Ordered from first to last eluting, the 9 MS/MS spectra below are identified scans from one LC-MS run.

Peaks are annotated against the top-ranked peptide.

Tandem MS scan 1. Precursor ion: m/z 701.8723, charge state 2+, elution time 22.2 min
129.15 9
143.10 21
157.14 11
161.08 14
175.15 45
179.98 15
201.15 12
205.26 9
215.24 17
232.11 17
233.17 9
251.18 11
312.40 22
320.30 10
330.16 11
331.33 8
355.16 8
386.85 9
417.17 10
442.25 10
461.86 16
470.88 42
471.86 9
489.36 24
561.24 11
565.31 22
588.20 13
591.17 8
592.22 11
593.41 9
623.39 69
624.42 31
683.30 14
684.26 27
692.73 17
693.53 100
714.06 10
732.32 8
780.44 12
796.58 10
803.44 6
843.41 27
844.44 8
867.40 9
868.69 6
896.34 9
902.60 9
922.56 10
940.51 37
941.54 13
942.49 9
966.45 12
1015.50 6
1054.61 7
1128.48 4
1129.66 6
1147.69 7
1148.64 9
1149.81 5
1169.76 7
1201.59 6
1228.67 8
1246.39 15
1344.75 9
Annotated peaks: precursor-NH3^2 (693.53); y10^2 (623.39); y1 (175.15); b4 (470.88); b9^2 or y9-H2O^2 (565.31); precursor-H2O^2 (692.73); y10 (1246.39); b4 13C (471.86)
Candidate peptides:
1) RVNTLMHYNVR, 90%

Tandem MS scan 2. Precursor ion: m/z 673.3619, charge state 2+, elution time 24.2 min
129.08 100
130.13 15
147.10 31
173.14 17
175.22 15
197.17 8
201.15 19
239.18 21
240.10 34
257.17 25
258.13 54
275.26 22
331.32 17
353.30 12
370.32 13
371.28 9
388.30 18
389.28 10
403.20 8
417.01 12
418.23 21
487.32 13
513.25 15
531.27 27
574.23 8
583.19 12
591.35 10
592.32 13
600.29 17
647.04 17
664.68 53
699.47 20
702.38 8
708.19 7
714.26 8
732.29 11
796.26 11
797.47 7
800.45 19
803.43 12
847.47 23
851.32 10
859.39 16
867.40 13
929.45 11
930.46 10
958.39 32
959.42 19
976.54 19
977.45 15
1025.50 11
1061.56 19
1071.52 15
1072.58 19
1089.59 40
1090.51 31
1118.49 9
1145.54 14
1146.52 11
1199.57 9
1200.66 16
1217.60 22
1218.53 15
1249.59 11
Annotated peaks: y1-H2O (129.08); y2-NH3 (258.13); precursor-H2O^2 (664.68); y9 (1089.59); b2-NH3 (240.10); b8 (958.39); y1 (147.10); y9 13C (1090.51); b2 (257.17); y7 (847.47); y2 (275.26); y10 (1217.60); b2-H2O (239.18); y9-NH3 (1072.58); y8 (976.54); b8 13C (959.42); y3 (388.30); b10^2 or y10-H2O^2 (600.29); y10-NH3 (1200.66); b7 (859.39); b9 (1071.52); y10 13C (1218.53); b3 (370.32); y4 (487.32); b3-NH3 (353.30); b10 (1199.57); b6-NH3 (714.26); a5 (574.23)
Candidate peptides:
1) KQLECEQVLQK, 90%

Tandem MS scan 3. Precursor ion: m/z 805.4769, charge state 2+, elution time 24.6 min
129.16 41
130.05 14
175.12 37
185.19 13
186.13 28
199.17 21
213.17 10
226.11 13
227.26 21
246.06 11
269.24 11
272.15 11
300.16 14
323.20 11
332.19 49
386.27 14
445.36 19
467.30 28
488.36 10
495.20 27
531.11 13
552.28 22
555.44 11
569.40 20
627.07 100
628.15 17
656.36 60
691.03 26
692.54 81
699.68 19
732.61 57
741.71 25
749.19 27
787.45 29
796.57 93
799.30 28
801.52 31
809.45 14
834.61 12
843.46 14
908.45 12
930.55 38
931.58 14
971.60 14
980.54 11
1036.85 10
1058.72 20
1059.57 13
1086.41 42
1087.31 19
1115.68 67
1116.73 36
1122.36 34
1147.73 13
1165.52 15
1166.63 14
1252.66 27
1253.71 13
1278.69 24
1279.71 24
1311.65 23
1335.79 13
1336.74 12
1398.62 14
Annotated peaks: y12^2 (627.07); precursor-H2O^2 (796.57); y13^2 (692.54); y11 (1115.68); b14^2 (732.61); y3 (332.19); y1-H2O (129.16); y9 (930.55); y11 13C (1116.73); y8 (801.52); a4 (467.30); b4 (495.20); y14^2 (749.19); y12 (1252.66); b12 13C (1279.71); b12 (1278.69); b5 (552.28); b2 (227.26); a2 (199.17); y10 (1058.72); y4 (445.36); b11 (1165.52); y9 13C (931.58); b11 13C (1166.63); b7 (809.45); y10 13C (1059.57); y12 13C (1253.71); b13 (1335.79); b13 13C (1336.74); b8 (908.45)
Candidate peptides:
1) LLMHGKEVGSIIGKK, 99%

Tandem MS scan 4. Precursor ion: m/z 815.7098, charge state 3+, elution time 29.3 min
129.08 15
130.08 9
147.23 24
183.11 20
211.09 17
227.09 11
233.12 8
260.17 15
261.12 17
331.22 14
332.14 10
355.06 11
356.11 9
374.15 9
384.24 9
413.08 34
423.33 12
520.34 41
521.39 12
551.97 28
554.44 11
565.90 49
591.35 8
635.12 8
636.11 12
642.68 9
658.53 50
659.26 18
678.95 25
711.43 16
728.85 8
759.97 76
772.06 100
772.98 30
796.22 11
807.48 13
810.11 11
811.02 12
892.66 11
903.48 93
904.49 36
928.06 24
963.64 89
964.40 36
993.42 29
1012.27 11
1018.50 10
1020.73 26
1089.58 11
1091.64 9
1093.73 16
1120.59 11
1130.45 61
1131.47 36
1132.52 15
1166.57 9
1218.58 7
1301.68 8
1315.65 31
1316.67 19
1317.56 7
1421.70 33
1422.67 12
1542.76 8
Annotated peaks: b13^2 (772.06); y9 (903.48); y18^2 or b18^2 (963.64); b9 (1130.45); y13^2 (658.53); b9^2 (565.90); y4 (520.34); y9 13C (904.49); b9 13C (1131.47); y13 (1315.65); b8 (993.42); b11^2 (678.95); b17^2 (928.06); y1 (147.23); y13 13C (1316.67); b20^2 (1093.73); y1-H2O (129.08); y2 (260.17); y3 (423.33); y4 13C (521.39); y19^2 or b19^2 (1012.27); y11 (1089.58); b16^2 (892.66); precursor-H2O^3 (810.11); y10 (1018.50); y18^3 or b18^3 (642.68); b13 (1542.76); y5 (591.35); y12 (1218.58)
Candidate peptides:
1) YCRPESQEHPEADPGSAAPYLK, 90%

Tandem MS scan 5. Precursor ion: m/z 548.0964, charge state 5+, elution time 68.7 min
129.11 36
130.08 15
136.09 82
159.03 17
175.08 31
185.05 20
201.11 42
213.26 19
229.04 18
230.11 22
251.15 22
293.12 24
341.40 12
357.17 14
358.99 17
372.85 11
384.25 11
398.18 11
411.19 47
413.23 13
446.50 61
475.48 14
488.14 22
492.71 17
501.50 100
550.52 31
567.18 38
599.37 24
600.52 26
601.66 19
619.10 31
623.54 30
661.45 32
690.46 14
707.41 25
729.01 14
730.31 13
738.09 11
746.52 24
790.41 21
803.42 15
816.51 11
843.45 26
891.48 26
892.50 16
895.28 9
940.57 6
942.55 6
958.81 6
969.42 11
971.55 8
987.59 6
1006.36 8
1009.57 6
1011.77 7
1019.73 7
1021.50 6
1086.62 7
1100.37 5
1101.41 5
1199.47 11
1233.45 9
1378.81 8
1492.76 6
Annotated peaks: imm. Y (136.09); y7^2 (446.50); y3 (411.19); y5 (661.45); y1 (175.08); y10^2 (623.54); y7 (891.48); b10^2 (600.52); b12^2 (746.52); b5-NH3 (599.37); a2 (230.11); b4 (488.14); y6 (790.41); y7 13C (892.50); b3 (357.17); b10 (1199.47); b6^2 (372.85); b8-H2O (969.42); b9 (1086.62); b8 (987.59)
Candidate peptides:
1) KEVMKQQDVIYELIQTELHHVR, 99%

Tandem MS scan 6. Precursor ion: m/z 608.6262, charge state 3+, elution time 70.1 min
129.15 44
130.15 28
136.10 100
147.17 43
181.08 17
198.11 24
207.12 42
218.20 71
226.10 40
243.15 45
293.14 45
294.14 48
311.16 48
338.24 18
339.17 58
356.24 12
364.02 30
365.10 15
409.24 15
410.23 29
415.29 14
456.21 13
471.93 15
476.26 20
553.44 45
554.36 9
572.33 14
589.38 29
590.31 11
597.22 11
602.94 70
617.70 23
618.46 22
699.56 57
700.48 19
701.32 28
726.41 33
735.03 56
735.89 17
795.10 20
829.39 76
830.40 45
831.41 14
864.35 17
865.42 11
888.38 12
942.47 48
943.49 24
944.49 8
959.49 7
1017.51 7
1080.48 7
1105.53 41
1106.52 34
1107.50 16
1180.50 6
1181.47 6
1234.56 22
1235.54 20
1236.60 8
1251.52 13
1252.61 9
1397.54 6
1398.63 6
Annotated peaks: imm. Y (136.10); y7 (829.39); y2 (218.20); precursor-H2O^3 (602.94); b3-NH3 (339.17); y11^2 (699.56); y12^2 (735.03); y8 (942.47); y7 13C (830.40); y9^2 (553.44); b2 (243.15); y1-H2O (129.15); y1 (147.17); y9 (1105.53); b2-NH3 (226.10); y9 13C (1106.52); y6 (726.41); y6^2 (364.02); b4-NH3 (410.23); y5 (589.38); b6-H2O (701.32); y8 13C (943.49); y10^2 (617.70); y10 (1234.56); b13-H2O^2 (795.10); y4 (476.26); b3-H2O (338.24); y8^2 (471.93); b4-H2O (409.24); b5-H2O or y5-NH3 (572.33); y7^2 (415.29); b3 (356.24); b9-H2O (1080.48); y11 13C (1398.63); y11 (1397.54)
Candidate peptides:
1) QNIAYEYLCHLEEAK, 90%

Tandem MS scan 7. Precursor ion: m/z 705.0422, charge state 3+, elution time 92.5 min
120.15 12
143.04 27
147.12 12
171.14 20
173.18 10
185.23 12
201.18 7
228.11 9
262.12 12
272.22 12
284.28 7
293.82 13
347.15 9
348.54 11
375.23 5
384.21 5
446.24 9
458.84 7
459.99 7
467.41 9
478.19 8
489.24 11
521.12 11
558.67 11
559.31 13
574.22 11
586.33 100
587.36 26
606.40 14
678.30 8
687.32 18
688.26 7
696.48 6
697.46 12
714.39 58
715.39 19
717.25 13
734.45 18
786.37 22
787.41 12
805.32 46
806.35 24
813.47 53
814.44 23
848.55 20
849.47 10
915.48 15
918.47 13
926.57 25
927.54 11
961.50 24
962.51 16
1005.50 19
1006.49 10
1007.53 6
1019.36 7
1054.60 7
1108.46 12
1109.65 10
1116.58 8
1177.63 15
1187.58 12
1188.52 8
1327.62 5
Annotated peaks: y7 (805.32); a2 (143.04); b17^2 (926.57); b9 (961.50); y7 13C (806.35); b8 (848.55); b2 (171.14); y9 (1005.50); y6 (734.45); b9 13C (962.51); b11-H2O (1177.63); y16^2 (915.48); y5 (606.40); y8 (918.47); y6-NH3 (717.25); imm. F (120.15); y2 (262.12); y1 (147.12); b10 (1108.46); y9 13C (1006.49); b10 13C (1109.65); b8 13C (849.47); y4 (478.19); b3 (284.28); y3 (375.23)
Candidate peptides:
1) AVLALHQDLFSLAQQCIDK, 90%

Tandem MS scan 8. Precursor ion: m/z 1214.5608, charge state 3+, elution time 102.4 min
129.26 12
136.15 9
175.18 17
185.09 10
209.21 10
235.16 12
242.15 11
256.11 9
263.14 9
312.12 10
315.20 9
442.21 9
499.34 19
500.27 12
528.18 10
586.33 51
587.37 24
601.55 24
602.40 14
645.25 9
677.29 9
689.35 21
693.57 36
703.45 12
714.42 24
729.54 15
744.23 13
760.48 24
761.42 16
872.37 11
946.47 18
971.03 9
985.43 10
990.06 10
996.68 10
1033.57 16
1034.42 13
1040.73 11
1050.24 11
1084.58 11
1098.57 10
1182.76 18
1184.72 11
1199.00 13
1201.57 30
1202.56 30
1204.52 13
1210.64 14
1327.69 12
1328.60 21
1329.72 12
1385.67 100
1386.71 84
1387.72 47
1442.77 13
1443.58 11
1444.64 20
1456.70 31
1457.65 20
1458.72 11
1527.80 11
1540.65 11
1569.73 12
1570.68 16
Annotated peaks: y13 (1385.67); y13 13C (1386.71); y5 (586.33); y13^2 (693.57); y14 (1456.70); y11 (1201.57); y7 (760.48); y5 13C (587.37); y11^2 (601.55); b11 (1328.60); y6 (689.35); y14 13C (1457.65); y4 (499.34); y8 (946.47); y1 (175.18); y9 (1033.57); y9 13C (1034.42); b11 13C (1329.72); a2 (235.16); b13 (1569.73); y17^2 (872.37); y15 (1527.80); b20-H2O^2 (1084.58); b2 (263.14)
Candidate peptides:
1) DFVNEAISHWELQSEGGQSAAPSPASWACSPNLR, 90%

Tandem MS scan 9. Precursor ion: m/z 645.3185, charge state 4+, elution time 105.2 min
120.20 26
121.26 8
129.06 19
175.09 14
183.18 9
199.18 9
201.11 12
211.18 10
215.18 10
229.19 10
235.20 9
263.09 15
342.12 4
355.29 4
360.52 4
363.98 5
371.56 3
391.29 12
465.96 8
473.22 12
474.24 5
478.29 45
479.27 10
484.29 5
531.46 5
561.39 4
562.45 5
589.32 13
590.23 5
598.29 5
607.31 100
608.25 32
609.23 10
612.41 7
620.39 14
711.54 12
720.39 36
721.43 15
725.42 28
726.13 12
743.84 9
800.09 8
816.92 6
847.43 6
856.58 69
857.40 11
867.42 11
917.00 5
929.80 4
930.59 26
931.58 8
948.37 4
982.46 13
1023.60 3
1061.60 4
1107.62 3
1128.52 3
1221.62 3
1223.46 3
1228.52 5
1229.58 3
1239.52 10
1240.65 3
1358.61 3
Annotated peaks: y5 (607.31); b15^2 (856.58); y4 (478.29); y6 (720.39); y5 13C (608.25); b13^2 (725.42); imm. F (120.20); y6 13C (721.43); b11^2 or b16^3 (620.39); y1 (175.09); y8 (982.46); y5-H2O (589.32); y3 (391.29); y7 (867.42); b11 (1239.52); y4 13C (479.27); a2 (199.18); b4 (484.29); b16^2 (929.80); b3 (355.29); b9 (1023.60); b11 13C (1240.65); b11-H2O (1221.62)
Candidate peptides:
1) LLKETEDGHESPLFDFIESCLR, 90%

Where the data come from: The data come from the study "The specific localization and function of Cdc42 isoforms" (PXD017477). Sample organism: Homo sapiens. Recorded for this sample: strain: HEK; material: cell lysate; extract: GFP-Trap immunoprecipitation, on-bead trypsin/LysC digest; time: 2 days after transfection. Protease for the digest: trypsin. Recorded with HCD fragmentation (instrument: Orbitrap Fusion). Expect fragment mass errors of up to 0.5 m/z.